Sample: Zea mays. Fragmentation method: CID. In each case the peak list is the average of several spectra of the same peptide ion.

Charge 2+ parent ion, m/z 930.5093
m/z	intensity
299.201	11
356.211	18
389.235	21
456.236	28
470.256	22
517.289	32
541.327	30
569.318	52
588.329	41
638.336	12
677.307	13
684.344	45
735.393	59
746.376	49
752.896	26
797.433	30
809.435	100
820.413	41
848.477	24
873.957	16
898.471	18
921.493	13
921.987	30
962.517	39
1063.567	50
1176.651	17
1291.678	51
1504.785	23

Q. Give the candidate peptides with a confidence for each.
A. LEIGGVDLTNLFAQELK, 0.99

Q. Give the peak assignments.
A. 356.21: b3+, 389.24: y3+, 470.26: b5+, 517.29: y4+, 541.33: a6+, 569.32: b6+, 588.33: y5+, 684.34: b7+, 735.39: y6+, 752.90: y14++, 797.43: b8+, 809.44: y15++, 848.48: y7+, 873.96: y16++, 898.47: b9+, 921.49: precursor-H2O++, 921.99: precursor-NH3++, 962.52: y8+, 1063.57: y9+, 1176.65: y10+, 1291.68: y11+, 1504.79: y14+